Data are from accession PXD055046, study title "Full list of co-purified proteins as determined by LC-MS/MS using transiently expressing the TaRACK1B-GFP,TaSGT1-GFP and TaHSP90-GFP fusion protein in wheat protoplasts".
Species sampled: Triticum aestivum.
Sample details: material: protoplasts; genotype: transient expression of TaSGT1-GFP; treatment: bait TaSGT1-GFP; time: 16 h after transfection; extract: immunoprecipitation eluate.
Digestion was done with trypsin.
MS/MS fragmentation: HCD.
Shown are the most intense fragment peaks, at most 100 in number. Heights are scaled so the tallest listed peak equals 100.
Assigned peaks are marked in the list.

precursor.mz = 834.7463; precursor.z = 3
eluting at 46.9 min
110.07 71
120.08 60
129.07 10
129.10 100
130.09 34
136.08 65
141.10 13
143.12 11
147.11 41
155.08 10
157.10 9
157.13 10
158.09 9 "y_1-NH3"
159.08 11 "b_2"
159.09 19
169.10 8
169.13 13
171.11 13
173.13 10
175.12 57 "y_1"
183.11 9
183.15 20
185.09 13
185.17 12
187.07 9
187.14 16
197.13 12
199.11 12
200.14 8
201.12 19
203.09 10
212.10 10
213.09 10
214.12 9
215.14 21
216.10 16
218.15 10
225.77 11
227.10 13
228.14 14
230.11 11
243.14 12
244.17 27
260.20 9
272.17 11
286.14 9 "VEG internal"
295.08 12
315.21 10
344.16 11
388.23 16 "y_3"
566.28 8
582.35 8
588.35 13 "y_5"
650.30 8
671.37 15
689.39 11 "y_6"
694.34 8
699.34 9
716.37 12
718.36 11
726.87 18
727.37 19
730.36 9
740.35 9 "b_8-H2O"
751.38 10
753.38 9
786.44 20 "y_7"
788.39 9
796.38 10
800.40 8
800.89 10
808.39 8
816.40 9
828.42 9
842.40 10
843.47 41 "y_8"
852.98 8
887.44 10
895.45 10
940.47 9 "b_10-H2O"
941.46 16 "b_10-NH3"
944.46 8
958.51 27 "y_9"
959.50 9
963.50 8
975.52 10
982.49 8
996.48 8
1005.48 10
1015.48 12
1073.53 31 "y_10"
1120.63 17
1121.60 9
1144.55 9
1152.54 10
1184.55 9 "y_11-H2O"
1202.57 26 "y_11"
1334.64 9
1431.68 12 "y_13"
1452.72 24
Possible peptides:
* GTSQVEGVVTLTQEDDGPTTVNVR [90%]
Elemental formula: C103H172N30O42
Monoisotopic mass: 2501.2245 Da
Mass error: -3.0 ppm
Intensity explained: 21%
Bond coverage: 11 of 23
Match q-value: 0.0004
Precursor neutral mass: 2501.217 Da
Stretches of unproven order: G1-T2, S3-L11, T12-Q13, T20-V21, N22-V23